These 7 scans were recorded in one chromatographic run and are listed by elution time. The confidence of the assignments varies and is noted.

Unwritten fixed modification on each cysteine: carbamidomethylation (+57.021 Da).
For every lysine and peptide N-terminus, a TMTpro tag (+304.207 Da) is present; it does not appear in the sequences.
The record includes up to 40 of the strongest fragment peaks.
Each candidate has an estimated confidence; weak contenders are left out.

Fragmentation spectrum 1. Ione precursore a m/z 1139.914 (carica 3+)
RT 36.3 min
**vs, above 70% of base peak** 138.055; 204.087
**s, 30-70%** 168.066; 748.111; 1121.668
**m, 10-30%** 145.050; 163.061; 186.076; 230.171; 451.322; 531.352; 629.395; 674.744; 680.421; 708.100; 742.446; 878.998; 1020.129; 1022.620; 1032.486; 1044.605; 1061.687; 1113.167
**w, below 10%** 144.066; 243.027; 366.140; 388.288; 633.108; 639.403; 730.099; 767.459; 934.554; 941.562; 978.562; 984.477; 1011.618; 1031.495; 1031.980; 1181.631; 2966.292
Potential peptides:
1. GPGIKPN(HexNAc2Hex6)QTSK: 0.90
Fragment ions:
ion	m/z
oxonium HexNAc fragment	138.055
oxonium HexNAc fragment	144.066
oxonium HexNAc-2H2O	168.066
oxonium HexNAc-H2O	186.076
oxonium HexNAc	204.087
oxonium HexHexNAc	366.140
y1	451.322
b5²⁺	531.352
b4	629.395
y3	639.403
Y0³⁺	680.421
b9-H2O²⁺	742.446
Y1³⁺	748.111
y4	767.459
y6	978.562
Y0²⁺	1020.129
b5	1061.687
Y1²⁺	1121.668

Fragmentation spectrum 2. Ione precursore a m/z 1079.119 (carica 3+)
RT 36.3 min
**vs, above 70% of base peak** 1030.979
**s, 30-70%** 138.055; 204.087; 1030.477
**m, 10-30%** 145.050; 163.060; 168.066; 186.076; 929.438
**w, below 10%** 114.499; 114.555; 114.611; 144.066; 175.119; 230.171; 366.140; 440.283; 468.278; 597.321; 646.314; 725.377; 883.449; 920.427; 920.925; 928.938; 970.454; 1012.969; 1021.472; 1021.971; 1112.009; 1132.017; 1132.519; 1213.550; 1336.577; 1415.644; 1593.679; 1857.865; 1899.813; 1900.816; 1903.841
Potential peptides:
1. YEQGTGCWQGPN(HexNAc2Hex6)R: 0.90
Fragment ions:
ion	m/z
oxonium HexNAc fragment	138.055
oxonium HexNAc fragment	144.066
oxonium HexNAc-2H2O	168.066
y1	175.119
oxonium HexNAc-H2O	186.076
oxonium HexNAc	204.087
oxonium HexHexNAc	366.140
a1	440.283
b1	468.278
b2	597.321
b3	725.377
b5	883.449
Y0²⁺	928.938
Y0²⁺ M+1	929.438
Y1²⁺	1030.477
Y1²⁺ M+1	1030.979
Y2²⁺	1132.017

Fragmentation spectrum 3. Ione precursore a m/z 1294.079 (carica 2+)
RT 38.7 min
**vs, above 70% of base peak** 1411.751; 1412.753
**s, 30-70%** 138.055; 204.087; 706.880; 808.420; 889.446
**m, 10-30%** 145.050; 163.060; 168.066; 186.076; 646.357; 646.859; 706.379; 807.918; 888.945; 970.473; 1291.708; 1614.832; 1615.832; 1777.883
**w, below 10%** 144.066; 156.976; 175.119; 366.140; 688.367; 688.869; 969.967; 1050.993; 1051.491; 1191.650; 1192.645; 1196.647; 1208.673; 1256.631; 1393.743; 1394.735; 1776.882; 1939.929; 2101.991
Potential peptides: no peptide assigned

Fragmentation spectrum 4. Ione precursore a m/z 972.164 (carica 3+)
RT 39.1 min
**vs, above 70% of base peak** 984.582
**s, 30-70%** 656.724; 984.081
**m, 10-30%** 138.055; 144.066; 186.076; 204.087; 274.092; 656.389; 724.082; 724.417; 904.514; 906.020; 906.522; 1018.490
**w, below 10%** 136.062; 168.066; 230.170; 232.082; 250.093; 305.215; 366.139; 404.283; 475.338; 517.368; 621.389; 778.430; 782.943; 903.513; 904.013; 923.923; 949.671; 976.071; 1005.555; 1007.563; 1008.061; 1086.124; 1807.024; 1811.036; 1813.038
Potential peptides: unidentified

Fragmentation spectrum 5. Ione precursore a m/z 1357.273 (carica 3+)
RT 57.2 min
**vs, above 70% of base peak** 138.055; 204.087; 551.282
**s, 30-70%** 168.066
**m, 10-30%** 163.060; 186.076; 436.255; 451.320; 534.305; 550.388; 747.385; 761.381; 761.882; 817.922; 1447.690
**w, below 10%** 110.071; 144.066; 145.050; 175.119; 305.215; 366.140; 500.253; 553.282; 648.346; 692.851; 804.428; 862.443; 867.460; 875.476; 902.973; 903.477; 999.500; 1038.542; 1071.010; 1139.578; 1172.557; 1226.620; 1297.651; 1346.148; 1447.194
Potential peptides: unassigned

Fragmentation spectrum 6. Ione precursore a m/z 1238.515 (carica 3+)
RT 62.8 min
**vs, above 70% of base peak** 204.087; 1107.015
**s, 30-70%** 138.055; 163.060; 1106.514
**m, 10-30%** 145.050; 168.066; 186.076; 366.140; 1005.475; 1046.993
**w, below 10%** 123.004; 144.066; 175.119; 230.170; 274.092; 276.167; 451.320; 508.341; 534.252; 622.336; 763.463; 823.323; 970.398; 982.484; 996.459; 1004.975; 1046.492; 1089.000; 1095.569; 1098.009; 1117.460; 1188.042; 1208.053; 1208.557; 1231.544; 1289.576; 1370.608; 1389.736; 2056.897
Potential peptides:
1. N(HexNAc2Hex8)SSWIFFCEEETR via the M+2 peak: 0.90
Fragment ions:
ion	m/z
oxonium HexNAc fragment	138.055
oxonium HexNAc fragment	144.066
oxonium HexNAc-2H2O	168.066
y1	175.119
oxonium HexNAc-H2O	186.076
oxonium HexNAc	204.087
y2	276.167
oxonium HexHexNAc	366.140
y4	534.252
y6	823.323
y7	970.398
Y0²⁺	1004.975
Y0²⁺ M+1	1005.475
Y1²⁺	1106.514
Y1²⁺ M+1	1107.015
y8	1117.460
Y2²⁺	1208.053
Y2²⁺ M+1	1208.557

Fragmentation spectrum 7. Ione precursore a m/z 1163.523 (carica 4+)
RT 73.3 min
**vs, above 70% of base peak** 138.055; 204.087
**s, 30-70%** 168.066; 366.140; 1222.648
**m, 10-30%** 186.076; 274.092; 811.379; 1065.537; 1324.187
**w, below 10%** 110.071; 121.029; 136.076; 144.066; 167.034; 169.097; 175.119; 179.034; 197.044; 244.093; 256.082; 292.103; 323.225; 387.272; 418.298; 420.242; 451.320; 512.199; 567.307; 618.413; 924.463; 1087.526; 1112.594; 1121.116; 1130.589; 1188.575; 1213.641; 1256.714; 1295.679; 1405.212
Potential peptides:
1. DFEDLYTPVNGSIVIVR carrying about 2409 Da of N-glycan of unsettled composition, taking the precursor as the M+1 isotope peak: 0.90
Fragment ions:
ion	m/z
Imm-Y	136.076
oxonium HexNAc fragment	138.055
oxonium HexNAc fragment	144.066
oxonium HexNAc-2H2O	168.066
y1	175.119
oxonium HexNAc-H2O	186.076
oxonium HexNAc	204.087
oxonium NeuAc-H2O	274.092
oxonium NeuAc	292.103
oxonium HexHexNAc	366.140
y3	387.272
b1	420.242
oxonium HexHexNAcFuc	512.199
b2	567.307
b4	811.379
b5	924.463
b6	1087.526
Y0²⁺	1121.116
b7	1188.575
Y1²⁺	1222.648
Y1+Fuc²⁺	1295.679
Y2²⁺	1324.187
Y3²⁺	1405.212

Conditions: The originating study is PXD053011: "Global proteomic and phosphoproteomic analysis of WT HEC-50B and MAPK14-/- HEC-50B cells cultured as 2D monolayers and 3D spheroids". Sample source (organism): Homo sapiens. CSK lysis, reduction/alkylation, LysC/trypsin digestion, TMTpro 16plex labelling, pooling, high pH reversed-phase fractionation, Fe-NTA phosphopeptide enrichment; nanoLC on Aurora C18, 100 min gradient, Orbitrap Exploris 480 turboTMTpro, HCD. Proteins were subjected to digestion with trypsin. Fragment spectra were generated by HCD and measured on Orbitrap Exploris 480.